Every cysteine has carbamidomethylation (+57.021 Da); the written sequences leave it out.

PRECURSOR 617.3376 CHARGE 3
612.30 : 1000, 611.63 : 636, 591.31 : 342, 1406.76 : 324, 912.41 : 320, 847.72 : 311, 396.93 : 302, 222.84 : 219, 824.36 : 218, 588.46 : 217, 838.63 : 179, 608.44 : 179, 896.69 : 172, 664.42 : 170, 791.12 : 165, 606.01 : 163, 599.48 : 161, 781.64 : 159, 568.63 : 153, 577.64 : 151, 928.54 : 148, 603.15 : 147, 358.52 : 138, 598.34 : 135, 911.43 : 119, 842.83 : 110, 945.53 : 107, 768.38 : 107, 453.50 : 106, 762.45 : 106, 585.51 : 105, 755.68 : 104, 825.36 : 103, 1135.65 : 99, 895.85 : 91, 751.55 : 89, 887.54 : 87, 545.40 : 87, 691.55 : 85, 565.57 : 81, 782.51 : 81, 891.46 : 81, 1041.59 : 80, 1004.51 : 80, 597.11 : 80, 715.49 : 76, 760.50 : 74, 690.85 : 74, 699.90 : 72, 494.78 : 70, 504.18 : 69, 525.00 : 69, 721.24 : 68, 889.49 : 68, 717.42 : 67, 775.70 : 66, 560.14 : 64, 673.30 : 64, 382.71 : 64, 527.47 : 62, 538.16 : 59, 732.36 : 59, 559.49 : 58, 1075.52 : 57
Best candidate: RIAEGHQITEVGDRLR, almost certain
PTMs: none
Theoretical neutral mass: 1848.9918 Da
Precursor error: -0.5 ppm
Share of listed intensity explained: 39%
Backbone bonds with an ion: 10 of 15
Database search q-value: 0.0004
Precursor neutral mass: 1848.991 Da
Fragment ions: 222.84 (y3^2+), 358.52 (y6^2+), 396.93 (b7^2+), 453.50 (b8^2+), 494.78 (b9-H2O^2+), 527.47 (b5), 565.57 (y15^3+), 568.63 (b10^2+), 598.34 (y5-H2O), 611.63 (precursor-H2O^3+), 664.42 (b6), 690.85 (y12^2+), 715.49 (y6), 755.68 (y13^2+), 791.12 (y14^2+), 838.63 (b15^2+ or y15-H2O^2+), 847.72 (y15^2+), 887.54 (b8-H2O), 945.53 (y8), 1041.59 (y9-NH3), 1135.65 (b10), 1406.76 (b13)

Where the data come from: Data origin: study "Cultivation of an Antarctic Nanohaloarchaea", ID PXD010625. Conditions of this sample: run type: fraction series; organism: Candidatus Nanohaloarchaeum antarcticus with Halorubrum lacusprofundi (enrichment co-culture); material: cells (whole cell protein extract); extract: SDS-PAGE gel slice, in-gel trypsin digest; fraction: gel slice below 52 kDa. The digest was prepared with trypsin. Note that the instrument was Orbitrap Fusion Lumos. Expect fragment mass errors of up to 0.5 m/z.